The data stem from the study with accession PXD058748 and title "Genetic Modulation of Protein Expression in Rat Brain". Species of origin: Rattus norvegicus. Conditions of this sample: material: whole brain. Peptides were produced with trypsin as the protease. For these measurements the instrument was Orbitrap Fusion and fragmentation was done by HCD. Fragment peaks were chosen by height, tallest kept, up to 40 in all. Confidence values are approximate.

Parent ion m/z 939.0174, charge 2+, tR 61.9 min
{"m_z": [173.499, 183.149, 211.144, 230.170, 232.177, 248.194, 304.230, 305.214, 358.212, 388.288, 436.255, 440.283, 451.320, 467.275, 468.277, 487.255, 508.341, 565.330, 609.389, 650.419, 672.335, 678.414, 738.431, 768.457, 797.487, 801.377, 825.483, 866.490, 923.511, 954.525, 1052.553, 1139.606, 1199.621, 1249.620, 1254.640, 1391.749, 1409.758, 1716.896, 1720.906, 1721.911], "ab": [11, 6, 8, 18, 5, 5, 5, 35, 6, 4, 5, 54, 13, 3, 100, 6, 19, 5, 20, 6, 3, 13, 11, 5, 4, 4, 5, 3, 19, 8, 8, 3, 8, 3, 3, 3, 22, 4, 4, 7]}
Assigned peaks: 451.320 y1 +K[+304.2071], 508.341 y2 +G, 609.389 y3 +T, 738.431 y4 +E, 866.490 y5 +Q, 923.511 y6 +G, 1052.553 y7 +E, 1199.621 y8 +F, 1409.758 y10 +PL, 468.277 b1 +[+304.2071]-Y, 565.330 b2 +P, 678.414 b3 +L, 825.483 b4 +F, 954.525 b5 +E, 1139.606 b7 +GQ, 1391.749 y10-H2O, 440.283 a1, 650.419 a3, 797.487 a4, 183.149 int. PL-CO, 211.144 int. PL, 358.212 int. PLF, 487.255 int. PLFE, 672.335 int. PLFEGQ, 305.214 intact tag
Candidate: [+304.2071]-YPLFEGQETGK[+304.2071]
How sure: confident
Elemental formula: C74[13C]14H135N15[15N]4O25 | Monoisotopic mass: 1876.0228 Da | Precursor mass error: -1.3 ppm | Organism: Rattus norvegicus | Observed mass: 1876.020 Da